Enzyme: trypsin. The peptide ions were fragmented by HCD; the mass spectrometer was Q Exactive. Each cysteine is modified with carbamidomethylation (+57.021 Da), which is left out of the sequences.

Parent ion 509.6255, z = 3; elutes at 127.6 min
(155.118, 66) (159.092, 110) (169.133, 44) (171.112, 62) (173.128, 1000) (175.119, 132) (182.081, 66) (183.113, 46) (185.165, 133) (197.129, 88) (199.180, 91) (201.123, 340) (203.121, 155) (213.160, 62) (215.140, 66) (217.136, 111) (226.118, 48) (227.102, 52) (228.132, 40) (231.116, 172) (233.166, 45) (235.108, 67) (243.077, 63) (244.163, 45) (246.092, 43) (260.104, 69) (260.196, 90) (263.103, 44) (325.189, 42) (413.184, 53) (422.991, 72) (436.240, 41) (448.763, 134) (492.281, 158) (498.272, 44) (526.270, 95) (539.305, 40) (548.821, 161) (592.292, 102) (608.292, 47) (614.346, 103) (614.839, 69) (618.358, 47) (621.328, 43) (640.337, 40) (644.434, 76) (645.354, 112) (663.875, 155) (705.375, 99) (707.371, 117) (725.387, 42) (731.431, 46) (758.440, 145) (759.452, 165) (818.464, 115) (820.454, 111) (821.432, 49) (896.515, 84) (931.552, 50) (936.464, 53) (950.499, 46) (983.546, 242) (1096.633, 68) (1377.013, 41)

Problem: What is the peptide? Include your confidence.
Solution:
* SIVMISHDIGTLLK | 99%

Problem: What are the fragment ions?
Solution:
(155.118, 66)[unassigned] (159.092, 110)[unassigned] (169.133, 44)[unassigned] (171.112, 62)[int IG] (173.128, 1000)[a2] (175.119, 132)[unassigned] (182.081, 66)[unassigned] (183.113, 46)[b2-H2O] (185.165, 133)[int IV-CO] (197.129, 88)[int TL-H2O] (199.180, 91)[unassigned] (201.123, 340)[b2] (203.121, 155)[int VM-CO] (213.160, 62)[int IV] (215.140, 66)[int TL] (217.136, 111)[unassigned] (226.118, 48)[unassigned] (227.102, 52)[unassigned] (228.132, 40)[unassigned] (231.116, 172)[int VM] (233.166, 45)[unassigned] (235.108, 67)[unassigned] (243.077, 63)[unassigned] (244.163, 45)[unassigned] (246.092, 43)[unassigned] (260.104, 69)[unassigned] (260.196, 90)[y2] (263.103, 44)[unassigned] (325.189, 42)[unassigned] (413.184, 53)[unassigned] (422.991, 72)[unassigned] (436.240, 41)[unassigned] (448.763, 134)[y8++] (492.281, 158)[y9++] (498.272, 44)[unassigned] (526.270, 95)[unassigned] (539.305, 40)[unassigned] (548.821, 161)[y10++] (592.292, 102)[unassigned] (608.292, 47)[unassigned] (614.346, 103)[y11++] (614.839, 69)[unassigned] (618.358, 47)[unassigned] (621.328, 43)[unassigned] (640.337, 40)[unassigned] (644.434, 76)[y6] (645.354, 112)[unassigned] (663.875, 155)[y12++] (705.375, 99)[unassigned] (707.371, 117)[unassigned] (725.387, 42)[unassigned] (731.431, 46)[unassigned] (758.440, 145)[unassigned] (759.452, 165)[y7] (818.464, 115)[unassigned] (820.454, 111)[unassigned] (821.432, 49)[unassigned] (896.515, 84)[y8] (931.552, 50)[unassigned] (936.464, 53)[unassigned] (950.499, 46)[unassigned] (983.546, 242)[y9] (1096.633, 68)[y10] (1377.013, 41)[unassigned]

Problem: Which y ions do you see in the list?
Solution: y2, y6, y7, y8, y9, y10, y11 and y12.

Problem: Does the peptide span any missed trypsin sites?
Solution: Count: 0.